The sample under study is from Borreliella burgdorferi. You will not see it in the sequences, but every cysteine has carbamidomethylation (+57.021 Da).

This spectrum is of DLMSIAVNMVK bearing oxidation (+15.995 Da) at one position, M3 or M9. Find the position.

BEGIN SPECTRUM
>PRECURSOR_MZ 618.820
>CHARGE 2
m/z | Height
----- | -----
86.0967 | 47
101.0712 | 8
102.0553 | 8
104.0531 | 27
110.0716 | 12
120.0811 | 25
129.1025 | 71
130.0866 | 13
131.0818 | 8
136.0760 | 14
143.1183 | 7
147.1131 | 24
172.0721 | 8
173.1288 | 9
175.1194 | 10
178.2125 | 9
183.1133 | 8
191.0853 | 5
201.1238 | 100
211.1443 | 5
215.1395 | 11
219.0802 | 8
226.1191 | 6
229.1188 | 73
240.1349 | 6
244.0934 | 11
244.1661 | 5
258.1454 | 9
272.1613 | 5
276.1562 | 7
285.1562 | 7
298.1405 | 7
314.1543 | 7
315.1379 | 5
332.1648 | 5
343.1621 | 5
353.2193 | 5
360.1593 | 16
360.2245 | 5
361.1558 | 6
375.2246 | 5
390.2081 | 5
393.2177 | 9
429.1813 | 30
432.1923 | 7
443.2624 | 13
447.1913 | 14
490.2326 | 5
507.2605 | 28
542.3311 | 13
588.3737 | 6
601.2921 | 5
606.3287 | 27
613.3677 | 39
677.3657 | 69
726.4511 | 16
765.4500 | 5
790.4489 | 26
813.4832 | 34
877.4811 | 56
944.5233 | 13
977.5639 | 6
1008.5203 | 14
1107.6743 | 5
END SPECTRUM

It is on M9, making the peptide DLMSIAVNM(ox)VK. For y4 at 507.2605, y6 at 677.3657 and y8 at 877.4811, M9 gives a match and placement on M3 gives none.

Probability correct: 99%
Assigned peaks: 201.12 is a2; 229.12 is b2; 129.10 is y1-18; 677.37 is y6; 877.48 is y8; 86.10 is imm(L/I); 613.37 is y6-64; 813.48 is y8-64; 429.18 is b4-18; 507.26 is y4; 104.05 is imm(M); 606.33 is y5; 790.45 is y7; 147.11 is y1; 360.16 is b3; 726.45 is y7-64; 447.19 is b4; 1008.52 is y9; 944.52 is y9-64; 542.33 is y5-64; 443.26 is y4-64; 130.09 is y1-17; 393.22 is y3; 219.08 is internal MS; 285.16 is internal AVN; 432.19 is internal AVNM(ox); 361.16 is internal VNM(ox); 272.16 is internal SIA; 191.09 is internal MS-28; 332.16 is a3; 490.23 is y4-17